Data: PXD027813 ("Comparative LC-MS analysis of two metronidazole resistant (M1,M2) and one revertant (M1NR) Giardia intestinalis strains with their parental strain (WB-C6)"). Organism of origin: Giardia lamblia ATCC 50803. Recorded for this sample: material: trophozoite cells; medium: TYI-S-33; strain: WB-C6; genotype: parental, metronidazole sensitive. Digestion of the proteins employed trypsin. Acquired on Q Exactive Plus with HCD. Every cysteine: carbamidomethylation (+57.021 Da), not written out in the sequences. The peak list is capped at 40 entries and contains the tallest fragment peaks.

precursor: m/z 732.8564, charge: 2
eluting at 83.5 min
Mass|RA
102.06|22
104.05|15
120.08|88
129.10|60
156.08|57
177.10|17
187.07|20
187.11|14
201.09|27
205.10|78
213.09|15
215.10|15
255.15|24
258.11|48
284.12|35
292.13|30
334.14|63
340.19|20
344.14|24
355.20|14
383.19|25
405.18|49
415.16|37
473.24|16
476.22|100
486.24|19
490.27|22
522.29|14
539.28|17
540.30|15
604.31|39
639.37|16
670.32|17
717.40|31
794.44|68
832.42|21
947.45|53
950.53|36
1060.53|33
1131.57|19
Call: FGEALDDLKPSCL
P(correct): 99%
Modified residues: only the fixed ones
Calculated monoisotopic mass: 1463.6966 Da
Precursor error: +1.1 ppm
Explained intensity: 55%
Backbone bonds with an ion: 9 of 12
Source protein: Alcohol dehydrogenase 3 (GL50803_003593, E2RTP3)
Residues: 34-46
Precursor neutral mass: 1463.698 Da
Peak annotations:
ion	m/z
y2	292.13
y4	476.22
y5	604.31
y6	717.40
y7	832.42
y8	947.45
y9	1060.53
y10	1131.57
b2	205.10
b3	334.14
b4	405.18
a2	177.10
internal GE	187.07
internal EA	201.09
internal GEA	258.11
imm E	102.06
imm F	120.08